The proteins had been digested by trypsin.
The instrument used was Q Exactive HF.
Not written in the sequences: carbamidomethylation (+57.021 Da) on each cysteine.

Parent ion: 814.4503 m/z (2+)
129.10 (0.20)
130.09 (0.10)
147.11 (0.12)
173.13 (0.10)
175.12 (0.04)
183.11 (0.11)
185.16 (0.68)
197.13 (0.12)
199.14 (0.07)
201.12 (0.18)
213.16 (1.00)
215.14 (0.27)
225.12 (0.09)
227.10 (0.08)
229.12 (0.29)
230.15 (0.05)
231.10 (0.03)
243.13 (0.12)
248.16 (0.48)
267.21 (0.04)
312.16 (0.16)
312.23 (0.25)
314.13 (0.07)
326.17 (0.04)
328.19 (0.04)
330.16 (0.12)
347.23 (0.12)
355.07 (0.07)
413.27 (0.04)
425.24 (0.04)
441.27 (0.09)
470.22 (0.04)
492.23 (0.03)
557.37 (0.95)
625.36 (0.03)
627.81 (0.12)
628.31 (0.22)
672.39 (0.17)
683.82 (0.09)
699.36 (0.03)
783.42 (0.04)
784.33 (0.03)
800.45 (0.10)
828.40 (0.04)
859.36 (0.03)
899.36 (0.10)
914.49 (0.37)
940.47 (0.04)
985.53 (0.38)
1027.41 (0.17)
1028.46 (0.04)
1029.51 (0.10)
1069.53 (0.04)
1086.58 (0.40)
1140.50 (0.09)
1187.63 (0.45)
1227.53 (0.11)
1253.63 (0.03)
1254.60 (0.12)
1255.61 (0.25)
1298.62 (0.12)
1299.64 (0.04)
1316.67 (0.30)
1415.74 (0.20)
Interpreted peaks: 147.11 = y1 +K, 248.16 = y2 +T, 347.23 = y3 +V, 557.37 = y5 +PL, 672.39 = y6 +D, 800.45 = y7 +Q, 914.49 = y8 +N, 985.53 = y9 +A, 1086.58 = y10 +T, 1187.63 = y11 +T, 1316.67 = y12 +E, 1415.74 = y13 +V, 213.16 = b2 +LV, 312.23 = b3 +V, 441.27 = b4 +E, 129.10 = y1-H2O, 130.09 = y1-NH3, 230.15 = y2-H2O, 783.42 = y7-NH3, 1299.64 = y12-NH3, 699.36 = y13-H2O^2, 625.36 = b6-H2O, 185.16 = a2, 173.13 = internal VT-CO, 183.11 = internal VT-H2O, 199.14 = internal VV, 201.12 = internal VT, 229.12 = internal VE, 231.10 = internal ET, 312.16 = internal VET-H2O, 326.17 = internal DPL, 328.19 = internal VVE, 330.16 = internal VET, 425.24 = internal DPLV
Potential peptides:
#1 LVVETTANQDPLVTK - almost certain
PTMs: none | Calculated monoisotopic mass: 1626.8829 Da | Precursor error: +2.0 ppm | Intensity explained: 74% | Bonds covered: 12 of 14 | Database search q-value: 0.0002 | Measured neutral mass: 1626.886 Da | Residues whose order the peaks leave open: L1-V2, P11-L12